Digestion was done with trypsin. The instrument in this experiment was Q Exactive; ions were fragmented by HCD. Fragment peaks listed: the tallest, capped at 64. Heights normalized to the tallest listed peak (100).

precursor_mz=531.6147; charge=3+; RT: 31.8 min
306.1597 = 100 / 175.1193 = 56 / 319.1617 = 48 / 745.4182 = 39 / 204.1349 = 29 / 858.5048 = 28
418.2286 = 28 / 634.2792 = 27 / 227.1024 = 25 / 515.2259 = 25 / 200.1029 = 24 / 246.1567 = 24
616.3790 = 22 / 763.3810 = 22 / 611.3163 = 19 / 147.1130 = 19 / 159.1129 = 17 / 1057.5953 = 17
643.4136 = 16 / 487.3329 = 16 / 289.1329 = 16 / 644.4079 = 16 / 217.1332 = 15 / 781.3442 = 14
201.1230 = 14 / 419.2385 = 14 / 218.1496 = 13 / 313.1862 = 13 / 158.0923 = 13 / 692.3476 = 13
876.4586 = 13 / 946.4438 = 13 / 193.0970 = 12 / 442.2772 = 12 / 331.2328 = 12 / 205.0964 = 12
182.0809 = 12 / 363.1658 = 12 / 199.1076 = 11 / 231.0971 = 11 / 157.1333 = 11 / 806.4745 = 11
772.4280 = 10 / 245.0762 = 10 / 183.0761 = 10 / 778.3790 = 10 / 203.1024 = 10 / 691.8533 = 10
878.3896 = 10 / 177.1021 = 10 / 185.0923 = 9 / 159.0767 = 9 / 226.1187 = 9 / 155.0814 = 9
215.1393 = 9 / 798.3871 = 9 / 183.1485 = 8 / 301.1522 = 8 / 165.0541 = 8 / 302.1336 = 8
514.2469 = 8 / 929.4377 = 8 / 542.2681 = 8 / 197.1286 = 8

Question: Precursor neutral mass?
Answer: It comes to 1591.822 Da, via (m/z − 1.00728) × 3.

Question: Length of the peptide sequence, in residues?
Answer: 14 residues in total.

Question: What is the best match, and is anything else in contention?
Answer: FGTTEAQIEELKAR, probability 99%

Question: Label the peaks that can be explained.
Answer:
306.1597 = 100 unassigned / 175.1193 = 56 y1 / 319.1617 = 48 unassigned / 745.4182 = 39 y6 / 204.1349 = 29 unassigned / 858.5048 = 28 y7
418.2286 = 28 unassigned / 634.2792 = 27 unassigned / 227.1024 = 25 unassigned / 515.2259 = 25 unassigned / 200.1029 = 24 unassigned / 246.1567 = 24 y2
616.3790 = 22 y5 / 763.3810 = 22 unassigned / 611.3163 = 19 unassigned / 147.1130 = 19 unassigned / 159.1129 = 17 unassigned / 1057.5953 = 17 y9
643.4136 = 16 unassigned / 487.3329 = 16 y4 / 289.1329 = 16 unassigned / 644.4079 = 16 unassigned / 217.1332 = 15 unassigned / 781.3442 = 14 unassigned
201.1230 = 14 unassigned / 419.2385 = 14 unassigned / 218.1496 = 13 unassigned / 313.1862 = 13 int AQI / 158.0923 = 13 y1-NH3 / 692.3476 = 13 unassigned
876.4586 = 13 unassigned / 946.4438 = 13 unassigned / 193.0970 = 12 unassigned / 442.2772 = 12 unassigned / 331.2328 = 12 unassigned / 205.0964 = 12 b2
182.0809 = 12 unassigned / 363.1658 = 12 unassigned / 199.1076 = 11 unassigned / 231.0971 = 11 unassigned / 157.1333 = 11 unassigned / 806.4745 = 11 unassigned
772.4280 = 10 unassigned / 245.0762 = 10 unassigned / 183.0761 = 10 unassigned / 778.3790 = 10 unassigned / 203.1024 = 10 unassigned / 691.8533 = 10 unassigned
878.3896 = 10 unassigned / 177.1021 = 10 a2 / 185.0923 = 9 unassigned / 159.0767 = 9 unassigned / 226.1187 = 9 unassigned / 155.0814 = 9 unassigned
215.1393 = 9 unassigned / 798.3871 = 9 unassigned / 183.1485 = 8 unassigned / 301.1522 = 8 unassigned / 165.0541 = 8 unassigned / 302.1336 = 8 int TEA
514.2469 = 8 unassigned / 929.4377 = 8 unassigned / 542.2681 = 8 unassigned / 197.1286 = 8 unassigned

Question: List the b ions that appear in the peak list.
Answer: b2.

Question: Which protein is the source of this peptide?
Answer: Mechanosensitive ion channel protein (MMYC01_204894, A0A175VYB9), residues 620 to 633.

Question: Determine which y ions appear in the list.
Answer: y1, y2, y4, y5, y6, y7 and y9.

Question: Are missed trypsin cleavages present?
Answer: Missed cleavages: 1; C-terminal to K12.